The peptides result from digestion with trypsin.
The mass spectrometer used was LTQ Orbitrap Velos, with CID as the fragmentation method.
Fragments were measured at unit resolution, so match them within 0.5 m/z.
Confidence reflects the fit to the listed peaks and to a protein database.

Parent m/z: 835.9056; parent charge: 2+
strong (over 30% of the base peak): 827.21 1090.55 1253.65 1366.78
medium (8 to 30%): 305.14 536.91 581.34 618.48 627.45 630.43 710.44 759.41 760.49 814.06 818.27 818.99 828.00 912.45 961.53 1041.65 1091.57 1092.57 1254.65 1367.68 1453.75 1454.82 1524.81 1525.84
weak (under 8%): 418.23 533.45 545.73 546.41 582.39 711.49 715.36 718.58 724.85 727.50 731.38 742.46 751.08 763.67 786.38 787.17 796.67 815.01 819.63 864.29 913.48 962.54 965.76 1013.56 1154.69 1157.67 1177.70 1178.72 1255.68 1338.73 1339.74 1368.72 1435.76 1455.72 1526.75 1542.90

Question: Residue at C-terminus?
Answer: Lysine, symbol K.

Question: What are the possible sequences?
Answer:
* VATSRDEAMEYLSAK, probability 0.99

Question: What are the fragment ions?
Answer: {"precursor-H2O^2+": 827.21, "b10": 1090.55, "b12": 1366.78, "b11": 1253.65, "b10 13C": 1091.57, "b12 13C": 1367.68, "y5": 581.34, "b7": 759.41, "b11 13C": 1254.65, "b13": 1453.75, "b14 13C": 1525.84, "b9": 961.53, "b14": 1524.81, "y8": 912.45, "b6": 630.43, "b11^2+": 627.45, "y3": 305.14, "b11-H2O^2+": 618.48, "b13 13C": 1454.82, "b7 13C": 760.49, "y9": 1041.65, "y6": 710.44, "y8 13C": 913.48, "y4": 418.23, "b7-NH3": 742.46, "a12": 1338.73, "a7": 731.38, "b9 13C": 962.54, "y5 13C": 582.39, "y13^2+": 751.08, "b13-H2O": 1435.76, "y6 13C": 711.49, "y14^2+": 786.38}

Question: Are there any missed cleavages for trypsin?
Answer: Cleavage was missed after R5, for a total of 1.